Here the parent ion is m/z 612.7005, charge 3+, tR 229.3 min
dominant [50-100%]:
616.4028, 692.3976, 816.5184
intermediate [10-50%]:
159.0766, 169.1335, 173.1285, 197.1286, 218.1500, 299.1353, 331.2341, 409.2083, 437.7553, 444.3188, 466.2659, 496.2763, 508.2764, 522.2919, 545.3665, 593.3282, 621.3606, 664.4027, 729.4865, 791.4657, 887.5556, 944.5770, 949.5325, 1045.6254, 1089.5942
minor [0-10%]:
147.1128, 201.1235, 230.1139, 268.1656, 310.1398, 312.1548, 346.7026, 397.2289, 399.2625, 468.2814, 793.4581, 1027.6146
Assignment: VPPDVLAVTGASLATLLAK, probability 99%
Modifications: none; Chemical formula: C84H146N20O25; Calculated monoisotopic mass: 1835.0768 Da; Mass error: +1.6 ppm; Share of listed intensity explained: 87%; Bond coverage: 16 of 18; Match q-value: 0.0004
Peak annotations: y1 (147.1128); internal TG (159.0766); a2 (169.1335); b2 (197.1286); y2-17 (201.1235); y2 (218.1500); internal TGA (230.1139); internal PPD (310.1398); internal PDV (312.1548); y3 (331.2341); internal LATL (399.2625); b4 (409.2083); y4 (444.3188); internal PDVLA (496.2763); b5 (508.2764); internal PPDVL (522.2919); y5 (545.3665); internal PPDVLA (593.3282); y6 (616.4028); b6 (621.3606); a7 (664.4027); b7 (692.3976); y7 (729.4865); b8 (791.4657); y8 (816.5184); y9 (887.5556); y10 (944.5770); b10 (949.5325); y11-18 (1027.6146); y11 (1045.6254); b12-18 (1089.5942)

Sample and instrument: Conditions of this sample: organism: Synechococcus; treatment: cyanophage infection. The digestion used trypsin. Acquired on Q Exactive with HCD.